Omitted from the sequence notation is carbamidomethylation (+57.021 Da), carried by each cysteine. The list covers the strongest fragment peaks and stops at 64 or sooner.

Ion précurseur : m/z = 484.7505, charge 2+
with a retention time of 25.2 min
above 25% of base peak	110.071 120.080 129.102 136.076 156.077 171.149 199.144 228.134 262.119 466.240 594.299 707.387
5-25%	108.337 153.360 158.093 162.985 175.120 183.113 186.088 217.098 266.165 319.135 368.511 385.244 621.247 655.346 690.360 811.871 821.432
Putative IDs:
  FNIQAGYR | 0.99
Modifications: none
Formula: C44H65N13O12
Calculated monoisotopic mass: 967.4876 Da
Error: -1.2 ppm
Explained intensity: 46%
Backbone bonds with an ion: 5 of 7
Observed mass: 967.486 Da
Residues the ladder does not order: A5-Y7
Identified fragments: 120.080: Imm-F, 136.076: Imm-Y, 158.093: y1-NH3, 175.120: y1, 228.134: internal NI, 262.119: b2, 466.240: y4, 594.299: y5, 690.360: y6-NH3, 707.387: y6, 821.432: y7

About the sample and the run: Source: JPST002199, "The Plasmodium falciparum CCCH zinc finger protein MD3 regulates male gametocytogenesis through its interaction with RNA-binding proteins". The study asks how the CCCH zinc finger protein MD3 controls male gametocyte development in Plasmodium falciparum. Proximity labelling (BioID) of MD3 in gametocytes, followed by mass spectrometry of the biotinylated proteins, was used to map its interaction network. Sample conditions: organism: Plasmodium falciparum. Proteins were cut into peptides with trypsin. Acquired with HCD fragmentation.